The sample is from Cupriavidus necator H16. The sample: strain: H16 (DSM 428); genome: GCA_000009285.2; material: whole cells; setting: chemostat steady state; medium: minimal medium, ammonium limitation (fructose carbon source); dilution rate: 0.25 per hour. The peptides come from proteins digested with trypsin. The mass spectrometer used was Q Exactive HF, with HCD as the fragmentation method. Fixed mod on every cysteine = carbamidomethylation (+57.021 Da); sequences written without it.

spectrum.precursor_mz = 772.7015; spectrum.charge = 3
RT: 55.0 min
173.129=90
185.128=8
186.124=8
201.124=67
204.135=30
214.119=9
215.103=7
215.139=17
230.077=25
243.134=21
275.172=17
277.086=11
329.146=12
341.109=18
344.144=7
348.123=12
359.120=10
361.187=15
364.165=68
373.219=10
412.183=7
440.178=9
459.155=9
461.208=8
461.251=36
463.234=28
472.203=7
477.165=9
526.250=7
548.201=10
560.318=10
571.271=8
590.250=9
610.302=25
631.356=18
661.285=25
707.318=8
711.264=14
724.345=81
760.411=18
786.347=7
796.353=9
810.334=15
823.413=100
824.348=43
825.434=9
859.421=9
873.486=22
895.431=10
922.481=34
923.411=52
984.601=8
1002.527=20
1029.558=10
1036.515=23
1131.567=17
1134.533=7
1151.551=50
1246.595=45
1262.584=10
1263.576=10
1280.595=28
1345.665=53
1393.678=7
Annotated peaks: 823.413 -> y7 | 724.345 -> y6 | 364.165 -> y3 | 923.411 -> b8 | 1151.551 -> y10 | 824.348 -> b7 | 922.481 -> y8 | 204.135 -> y2 | 463.234 -> y4 | 610.302 -> y5 | 661.285 -> b6 | 230.077 -> int N[Deamidated]N | 243.134 -> int LE | 341.109 -> int EN[Deamidated]N-H2O | 215.139 -> int LE-CO | 361.187 -> int VNF | 348.123 -> int AEM[Oxidation] | 329.146 -> int N[Deamidated]NV | 277.086 -> int EM[Oxidation] | 1263.576 -> y11-NH3 | 359.120 -> int EN[Deamidated]N | 859.421 -> b8-CH4SO | 477.165 -> int AEM[Oxidation]E | 214.119 -> int NV | 590.250 -> b5 | 796.353 -> a7 | 186.124 -> y2-H2O | 707.318 -> y6-NH3 | 461.208 -> b4 | 185.128 -> b2 | 1134.533 -> y10-NH3 | 526.250 -> b5-CH4SO | 1393.678 -> y12 | 472.203 -> int LEN[Deamidated]N
Leading candidate: LAEM[Oxidation]EAYVLEN[Deamidated]NVVNFVCGK
Certainty: more likely than not, 70%
Alternative assignments: LAEM[Oxidation]EAYVLENN[Deamidated]VVNFVCGK (less likely, 30%)
Localization is not certain.
From protein: Trigger factor (tig, Q0KBK5)
Residues: 410-429
Neutral mass: 2315.083 Da